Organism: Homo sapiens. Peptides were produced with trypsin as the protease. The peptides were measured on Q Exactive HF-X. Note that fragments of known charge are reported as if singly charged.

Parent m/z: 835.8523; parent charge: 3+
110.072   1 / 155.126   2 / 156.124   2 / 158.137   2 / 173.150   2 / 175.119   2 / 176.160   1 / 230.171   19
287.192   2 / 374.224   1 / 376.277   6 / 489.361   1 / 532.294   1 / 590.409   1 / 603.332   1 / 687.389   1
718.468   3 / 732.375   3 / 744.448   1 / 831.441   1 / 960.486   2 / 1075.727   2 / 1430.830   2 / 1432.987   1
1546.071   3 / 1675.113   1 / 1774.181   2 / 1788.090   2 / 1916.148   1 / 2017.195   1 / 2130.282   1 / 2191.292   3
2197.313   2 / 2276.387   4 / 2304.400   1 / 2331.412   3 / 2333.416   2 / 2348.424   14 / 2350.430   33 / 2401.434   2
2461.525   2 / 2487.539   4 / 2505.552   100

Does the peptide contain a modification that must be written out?
Yes. Present: a TMT 6/10/11-plex tag on the N-terminus, a TMT 6/10/11-plex tag on K10, a TMT 6/10/11-plex tag on K11 and a TMT 6/10/11-plex tag on K16.

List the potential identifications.
(+229.16)-GSGTAEVELK(+229.16)K(+229.16)GATLK(+229.16) - 99%

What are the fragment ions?
y(1) at 376.277, y(2) at 489.361, y(3) at 590.409, y(5) at 718.468, y(6) at 1075.727, y(7) at 1432.987, y(8) at 1546.071, y(9) at 1675.113, y(10) at 1774.181, b(1) at 287.192, b(2) at 374.224, b(4) at 532.294, b(5) at 603.332, b(6) at 732.375, b(7) at 831.441, b(8) at 960.486, b(10) at 1430.830, b(11) at 1788.090, b(13) at 1916.148, b(14) at 2017.195, b(15) at 2130.282, parent at 2505.552, tag ion at 230.171

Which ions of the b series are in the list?
b1, b2, b4, b5, b6, b7, b8, b10, b11, b13, b14 and b15.